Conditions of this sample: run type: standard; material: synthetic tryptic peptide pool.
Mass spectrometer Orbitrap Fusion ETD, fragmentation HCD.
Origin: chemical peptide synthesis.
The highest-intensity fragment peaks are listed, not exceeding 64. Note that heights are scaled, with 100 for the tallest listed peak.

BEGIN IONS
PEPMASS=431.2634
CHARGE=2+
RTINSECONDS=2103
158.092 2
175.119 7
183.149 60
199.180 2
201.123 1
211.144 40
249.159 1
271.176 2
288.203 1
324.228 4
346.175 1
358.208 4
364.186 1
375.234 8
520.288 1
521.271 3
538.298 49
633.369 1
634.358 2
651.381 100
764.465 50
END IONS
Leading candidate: PLIYSLR [weak]; alternatively PIIYSLR [very weak]; alternatively PILYSLR [very weak]; alternatively PLLYSLR [very weak]
I/L variants: identical fragment masses.
Measured neutral mass: 860.512 Da
Fragment assignments (top candidate): 158.092 (y1-NH3) | 175.119 (y1) | 183.149 (a2) | 201.123 (int(SL)) | 211.144 (b2) | 271.176 (y2-NH3) | 288.203 (y2) | 324.228 (b3) | 346.175 (int(IYS-H2O)) | 358.208 (y3-NH3) | 364.186 (int(IYS)) | 375.234 (y3) | 520.288 (y4-H2O) | 521.271 (y4-NH3) | 538.298 (y4) | 633.369 (y5-H2O) | 634.358 (y5-NH3) | 651.381 (y5) | 764.465 (y6)